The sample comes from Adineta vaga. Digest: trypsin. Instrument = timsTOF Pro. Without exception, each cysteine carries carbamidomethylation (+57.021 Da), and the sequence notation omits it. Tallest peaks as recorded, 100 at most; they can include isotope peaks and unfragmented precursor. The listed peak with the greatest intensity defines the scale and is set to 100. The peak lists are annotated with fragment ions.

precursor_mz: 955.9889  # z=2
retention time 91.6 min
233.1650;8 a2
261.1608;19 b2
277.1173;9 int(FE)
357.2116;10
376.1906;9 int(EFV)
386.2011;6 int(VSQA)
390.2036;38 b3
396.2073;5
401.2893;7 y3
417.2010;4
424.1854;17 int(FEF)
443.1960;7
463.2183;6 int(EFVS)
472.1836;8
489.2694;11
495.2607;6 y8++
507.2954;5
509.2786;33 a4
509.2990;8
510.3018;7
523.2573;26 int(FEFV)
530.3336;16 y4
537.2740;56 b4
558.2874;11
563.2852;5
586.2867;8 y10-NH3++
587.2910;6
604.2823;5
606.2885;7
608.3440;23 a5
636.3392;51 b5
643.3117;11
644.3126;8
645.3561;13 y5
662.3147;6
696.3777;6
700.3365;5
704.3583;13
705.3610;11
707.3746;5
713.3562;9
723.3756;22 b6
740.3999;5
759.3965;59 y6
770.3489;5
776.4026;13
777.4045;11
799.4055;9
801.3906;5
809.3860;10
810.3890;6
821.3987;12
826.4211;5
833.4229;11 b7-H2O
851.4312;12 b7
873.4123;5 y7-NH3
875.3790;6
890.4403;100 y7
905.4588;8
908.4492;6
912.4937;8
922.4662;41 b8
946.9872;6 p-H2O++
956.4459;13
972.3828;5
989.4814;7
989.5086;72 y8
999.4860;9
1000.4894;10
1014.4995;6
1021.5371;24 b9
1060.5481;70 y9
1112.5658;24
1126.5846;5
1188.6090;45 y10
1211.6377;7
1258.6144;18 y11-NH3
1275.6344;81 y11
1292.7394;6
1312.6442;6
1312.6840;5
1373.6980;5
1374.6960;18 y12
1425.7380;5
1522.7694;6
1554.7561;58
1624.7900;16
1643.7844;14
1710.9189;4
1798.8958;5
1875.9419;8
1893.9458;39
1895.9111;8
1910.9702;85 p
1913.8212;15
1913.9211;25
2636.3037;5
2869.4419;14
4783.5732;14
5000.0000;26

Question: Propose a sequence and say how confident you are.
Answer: IFEFVSQAVMNDELLR
Posterior probability: 0.99

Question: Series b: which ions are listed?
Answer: b2, b3, b4, b5, b6, b7, b8 and b9.

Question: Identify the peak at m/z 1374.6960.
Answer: m/z 1374.6960: y12, the last 12 residues (VSQAVMNDELLR), charge 1+.